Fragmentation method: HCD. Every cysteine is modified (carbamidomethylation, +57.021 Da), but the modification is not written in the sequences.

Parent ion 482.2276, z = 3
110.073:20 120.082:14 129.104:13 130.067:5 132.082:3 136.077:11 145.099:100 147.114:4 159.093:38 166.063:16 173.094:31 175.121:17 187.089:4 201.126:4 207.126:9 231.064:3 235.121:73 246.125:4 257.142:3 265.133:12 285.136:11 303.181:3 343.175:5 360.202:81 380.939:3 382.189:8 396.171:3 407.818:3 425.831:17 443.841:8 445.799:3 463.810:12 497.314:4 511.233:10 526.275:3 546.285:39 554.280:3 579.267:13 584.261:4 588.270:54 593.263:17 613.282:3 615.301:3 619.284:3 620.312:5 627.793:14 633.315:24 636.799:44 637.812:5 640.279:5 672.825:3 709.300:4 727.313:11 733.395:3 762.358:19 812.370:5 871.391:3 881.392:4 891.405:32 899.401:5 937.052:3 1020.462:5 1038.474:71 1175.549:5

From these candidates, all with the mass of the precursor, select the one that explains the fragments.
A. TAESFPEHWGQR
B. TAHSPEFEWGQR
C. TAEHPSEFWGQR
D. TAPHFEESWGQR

Which one? D, TAPHFEESWGQR. Matching the b and y ions to the spectrum gives 8 for A, 7 for B, 7 for C and 14 for D.

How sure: 99%
Interpreted peaks: 145.099: a2 | 360.202: y3 | 235.121: internal PH | 1038.474: y8 | 588.270: y9^2 | 636.799: y10^2 | 546.285: y4 | 159.093: imm(W) | 891.405: y7 | 173.094: b2 | 633.315: y5 | 110.073: imm(H) | 762.358: y6 | 175.121: y1 | 627.793: y10-18^2 | 120.082: imm(F) | 579.267: y9-18^2 | 265.133: y4-17^2 | 285.136: internal HF | 727.313: internal PHFEES | 511.233: y8-17^2 | 207.126: internal PH-28 | 382.189: internal PHF | 343.175: y3-17 | 640.279: internal PHFEE | 812.370: b7 | 1020.462: y8-18 | 899.401: b8 | 881.392: b8-18 | 554.280: b5 | 303.181: y2 | 257.142: internal HF-28 | 615.301: y5-18